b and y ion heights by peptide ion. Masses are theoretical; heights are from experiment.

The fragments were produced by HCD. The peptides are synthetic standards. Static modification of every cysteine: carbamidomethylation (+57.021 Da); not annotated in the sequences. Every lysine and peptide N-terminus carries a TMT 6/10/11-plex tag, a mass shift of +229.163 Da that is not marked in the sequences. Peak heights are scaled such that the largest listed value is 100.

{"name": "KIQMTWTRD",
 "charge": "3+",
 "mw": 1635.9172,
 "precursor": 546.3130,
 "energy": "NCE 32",
 "data": [[134.045, 14, "y1"], [290.146, 7, "y2"], [294.218, 61, "b1++"], [350.760, 50, "b2++"], [391.194, 7, "y3"], [414.789, 79, "b3++"], [480.309, 46, "b4++"], [530.833, 100, "b5++"], [577.273, 14, "y4"], [623.873, 36, "b6++"], [674.397, 32, "b7++"], [678.321, 18, "y5"], [809.361, 21, "y6"], [937.420, 14, "y7"], [1050.504, 14, "y8"]]}

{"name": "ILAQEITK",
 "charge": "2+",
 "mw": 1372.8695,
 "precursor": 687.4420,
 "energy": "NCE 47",
 "data": [[343.254, 100, "b1"], [376.276, 33, "y1"], [456.338, 58, "b2"], [477.323, 37, "y2"], [527.375, 33, "b3"], [590.407, 14, "y3"], [655.434, 21, "b4"], [719.450, 7, "y4"], [784.477, 21, "b5"], [847.509, 4, "y5"], [897.561, 2, "b6"], [918.546, 5, "y6"], [1031.630, 3, "y7"]]}

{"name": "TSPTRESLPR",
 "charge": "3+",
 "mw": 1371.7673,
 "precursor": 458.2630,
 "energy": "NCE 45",
 "data": [[175.119, 59, "y1"], [272.172, 35, "y2"], [331.218, 37, "b1"], [379.219, 2, "y6++"], [385.256, 7, "y3"], [386.729, 8, "b5++"], [418.250, 100, "b2"], [451.251, 10, "b6++"], [472.288, 35, "y4"], [478.270, 4, "y8++"], [494.767, 16, "b7++"], [515.303, 3, "b3"], [521.786, 6, "y9++"], [551.309, 2, "b8++"], [601.330, 28, "y5"], [616.350, 8, "b4"], [901.494, 2, "b6"]]}

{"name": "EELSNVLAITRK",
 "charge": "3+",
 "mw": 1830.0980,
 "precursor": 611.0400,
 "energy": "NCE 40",
 "data": [[266.692, 3, "y2++"], [317.216, 3, "y3++"], [359.213, 28, "b1"], [373.758, 3, "y4++"], [376.276, 50, "y1"], [409.276, 5, "y5++"], [465.819, 5, "y6++"], [488.255, 49, "b2"], [515.353, 18, "y7++"], [532.377, 3, "y2"], [572.374, 8, "y8++"], [601.339, 28, "b3"], [615.890, 10, "y9++"], [633.424, 9, "y3"], [672.432, 15, "y10++"], [688.371, 29, "b4"], [736.954, 17, "y11++"], [746.509, 9, "y4"], [802.414, 100, "b5"], [817.546, 21, "y5"], [901.483, 49, "b6"], [930.630, 22, "y6"], [1014.567, 14, "b7"], [1029.698, 7, "y7"], [1085.604, 13, "b8"], [1143.741, 8, "y8"], [1198.688, 2, "b9"], [1230.773, 13, "y9"], [1299.736, 3, "b10"], [1343.857, 3, "y10"], [1472.900, 2, "y11"]]}

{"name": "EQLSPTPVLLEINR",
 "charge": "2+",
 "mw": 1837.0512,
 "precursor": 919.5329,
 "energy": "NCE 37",
 "data": [[175.119, 39, "y1"], [289.162, 9, "y2"], [359.213, 96, "b1"], [402.246, 32, "y3"], [487.271, 100, "b2"], [531.289, 9, "y4"], [600.355, 63, "b3"], [644.373, 12, "y5"], [687.387, 75, "b4"], [740.430, 3, "y13++"], [757.457, 13, "y6"], [856.525, 3, "y7"], [885.488, 42, "b6"], [953.578, 30, "y8"], [1054.625, 8, "y9"], [1081.609, 26, "b8"], [1151.678, 75, "y10"], [1194.693, 16, "b9"], [1238.710, 51, "y11"], [1307.777, 7, "b10"], [1351.794, 24, "y12"], [1436.820, 7, "b11"], [1479.853, 18, "y13"], [1549.904, 2, "b12"], [1663.947, 7, "b13"]]}

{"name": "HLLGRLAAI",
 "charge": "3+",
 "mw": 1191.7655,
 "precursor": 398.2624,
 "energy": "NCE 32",
 "data": [[132.102, 27, "y1"], [184.118, 14, "b1++"], [203.139, 7, "y2"], [240.660, 4, "b2++"], [297.202, 1, "b3++"], [367.229, 100, "b1"], [403.764, 29, "b5++"], [460.306, 16, "b6++"], [480.313, 30, "b2"], [495.824, 68, "b7++"], [531.343, 32, "b8++"], [543.361, 1, "y5"], [593.397, 2, "b3"], [600.383, 48, "y6"], [713.467, 24, "y7"], [826.551, 2, "y8"]]}

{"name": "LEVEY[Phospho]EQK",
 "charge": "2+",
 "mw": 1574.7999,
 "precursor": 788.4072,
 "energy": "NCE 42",
 "data": [[343.254, 63, "b1"], [376.276, 55, "y1"], [472.297, 100, "b2"], [504.334, 27, "y2"], [571.365, 27, "b3"], [633.377, 13, "y3"], [700.408, 35, "b4"], [876.407, 6, "y4"], [943.438, 7, "b5"], [1005.449, 3, "y5"], [1072.480, 7, "b6"], [1104.518, 5, "y6"], [1200.539, 4, "b7"]]}

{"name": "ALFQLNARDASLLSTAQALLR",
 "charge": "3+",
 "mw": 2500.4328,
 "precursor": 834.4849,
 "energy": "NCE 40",
 "data": [[175.119, 100, "y1"], [288.203, 12, "y2"], [301.207, 51, "b1"], [414.291, 39, "b2"], [472.324, 7, "y4"], [561.360, 33, "b3"], [629.859, 20, "b9++"], [671.420, 10, "y6"], [689.418, 56, "b4"], [708.893, 20, "b11++"], [765.435, 54, "b12++"], [772.468, 17, "y7"], [793.455, 11, "y15++"], [802.502, 26, "b5"], [821.978, 26, "b13++"], [859.500, 42, "y8"], [865.494, 23, "b14++"], [907.018, 29, "y17++"], [916.017, 19, "b15++"], [916.545, 28, "b6"], [951.536, 19, "b16++"], [971.047, 11, "y18++"], [972.584, 32, "y9"], [1015.565, 25, "b17++"], [1044.582, 18, "y19++"], [1051.084, 11, "b18++"], [1085.668, 19, "y10"], [1164.168, 19, "b20++"], [1243.737, 29, "y12"], [1358.764, 17, "y13"]]}

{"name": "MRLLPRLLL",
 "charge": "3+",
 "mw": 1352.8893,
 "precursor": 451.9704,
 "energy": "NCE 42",
 "data": [[132.102, 38, "y1"], [245.186, 11, "y2"], [259.160, 71, "b2++"], [315.702, 27, "b3++"], [361.211, 30, "b1"], [372.244, 70, "b4++"], [420.770, 20, "b5++"], [517.312, 7, "b2"], [611.424, 100, "y5"], [724.508, 34, "y6"], [837.592, 14, "y7"], [840.533, 9, "b5"]]}